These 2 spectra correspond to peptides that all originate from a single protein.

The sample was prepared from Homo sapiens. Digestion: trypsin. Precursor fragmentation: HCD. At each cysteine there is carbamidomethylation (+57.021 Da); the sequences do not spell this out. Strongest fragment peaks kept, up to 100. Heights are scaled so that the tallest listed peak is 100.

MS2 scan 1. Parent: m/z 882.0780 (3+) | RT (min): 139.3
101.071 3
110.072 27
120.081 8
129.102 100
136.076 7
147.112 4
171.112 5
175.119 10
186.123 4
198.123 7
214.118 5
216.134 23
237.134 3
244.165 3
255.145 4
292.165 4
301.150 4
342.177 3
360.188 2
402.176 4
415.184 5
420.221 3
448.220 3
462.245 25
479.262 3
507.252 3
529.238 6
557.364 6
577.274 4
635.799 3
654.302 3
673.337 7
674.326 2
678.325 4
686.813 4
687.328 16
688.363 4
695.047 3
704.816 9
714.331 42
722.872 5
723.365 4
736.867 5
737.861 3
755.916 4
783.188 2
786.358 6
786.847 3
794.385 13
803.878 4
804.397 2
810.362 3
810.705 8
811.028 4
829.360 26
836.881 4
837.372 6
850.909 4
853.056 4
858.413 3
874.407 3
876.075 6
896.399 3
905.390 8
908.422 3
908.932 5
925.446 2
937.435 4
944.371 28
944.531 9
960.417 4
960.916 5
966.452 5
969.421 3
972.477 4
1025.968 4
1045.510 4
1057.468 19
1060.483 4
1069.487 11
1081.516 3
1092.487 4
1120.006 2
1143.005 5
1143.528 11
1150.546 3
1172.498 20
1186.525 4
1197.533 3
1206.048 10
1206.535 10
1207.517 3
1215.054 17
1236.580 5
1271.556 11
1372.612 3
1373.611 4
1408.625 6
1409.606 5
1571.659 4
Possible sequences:
- SKGSFSIQHTYHVDIN[Deamidated]DHDWTR, 99%
Peak assignments: y5 714.331, y7 944.371, immonium H 110.072, y6 829.360, y3 462.245, b2 216.134, y9 1172.498, y8 1057.468, y20 2+ 1215.054, b12 2+ 687.328, b14 2+ 794.385, y10 1271.556, y17 2+ 1069.487, y1 175.119, y20-H2O 2+ 1206.048, y20-NH3 2+ 1206.535, y11 2+ 704.816, y14 2+ 905.390, immonium F 120.081, b2-H2O 198.123, immonium Y 136.076, y11 1408.625, prec-H2O 3+ 876.075, y8 2+ 529.238, y12 2+ 786.358, b13 2+ 736.867, b16 2+ 13C 908.932, y6 2+ 415.184, y15-NH3 2+ 960.916, b11 1236.580, y18 2+ 1143.005, y4 577.274, b12-H2O 2+ 678.325, internal KG 186.123, y12 1571.659, y13 2+ 836.881, y16 2+ 1025.968, y19 2+ 1186.525, internal HTY 402.176, b9 972.477, b3-H2O 255.145, y17-H2O 2+ 1060.483, b15 2+ 850.909, y15-H2O 2+ 960.417, y20 3+ 810.362, internal KGSF 420.221, b5 507.252, b16 2+ 908.422, internal HV 237.134, a5 479.262, y14-H2O 2+ 896.399, y15 2+ 969.421, immonium Q 101.071, b4-H2O 342.177, b4 360.188

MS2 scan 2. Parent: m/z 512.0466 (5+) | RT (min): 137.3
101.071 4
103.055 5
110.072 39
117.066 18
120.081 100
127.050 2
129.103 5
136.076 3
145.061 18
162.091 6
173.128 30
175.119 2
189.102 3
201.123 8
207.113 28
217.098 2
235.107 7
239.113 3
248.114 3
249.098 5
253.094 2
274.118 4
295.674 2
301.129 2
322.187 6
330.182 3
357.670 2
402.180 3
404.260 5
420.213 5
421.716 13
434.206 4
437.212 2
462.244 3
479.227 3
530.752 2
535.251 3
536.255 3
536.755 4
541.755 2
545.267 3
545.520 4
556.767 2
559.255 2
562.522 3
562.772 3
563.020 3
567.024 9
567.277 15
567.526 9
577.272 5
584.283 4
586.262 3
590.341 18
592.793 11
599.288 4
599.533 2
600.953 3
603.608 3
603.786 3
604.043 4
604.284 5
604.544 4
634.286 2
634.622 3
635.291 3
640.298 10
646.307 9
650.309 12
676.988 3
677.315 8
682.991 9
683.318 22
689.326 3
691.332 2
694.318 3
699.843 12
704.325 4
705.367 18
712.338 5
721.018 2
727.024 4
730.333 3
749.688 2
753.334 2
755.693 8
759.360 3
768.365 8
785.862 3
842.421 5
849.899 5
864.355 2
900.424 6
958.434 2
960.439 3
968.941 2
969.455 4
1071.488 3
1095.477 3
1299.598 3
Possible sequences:
- GSFSIQHTYHVDINDHDWTRK, 99%
Peak assignments: immonium F 120.081, immonium H 110.072, internal SI-CO 173.128, internal SF-CO 207.113, y5 705.367, a2 117.066, b2 145.061, y4 590.341, y6 2+ 421.716, y11 2+ 699.843, y10 2+ 650.309, y9 2+ 592.793, y15 3+ 646.307, internal SI 201.123, y12 2+ 768.365, y18 3+ 755.693, internal SF 235.107, y14 2+ 900.424, y13 2+ 849.899, y1-H2O 129.103, y3 404.260, y6 842.421, immonium Q 101.071, y8 2+ 13C 536.755, y9-NH3 2+ 584.283, b3-H2O 274.118, internal HT 239.113, y8 1071.488, immonium Y 136.076, y8 2+ 536.255, y15-NH3 2+ 960.439, y12-H2O 2+ 759.360, y7 2+ 479.227, y10 1299.598, y4 2+ 295.674, y11-NH3 2+ 691.332, internal YH 301.129, y15 2+ 968.941, internal SF-H2O 217.098, b2-H2O 127.050, internal DH 253.094

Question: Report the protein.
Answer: Semenogelin-2 (SEMG2, Q02383).

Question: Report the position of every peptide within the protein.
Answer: SKGSFSIQHTYHVDINDHDWTR (59-80), GSFSIQHTYHVDINDHDWTRK (61-81).

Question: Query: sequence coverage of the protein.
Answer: Coverage: 23 of 582 residues, 4%.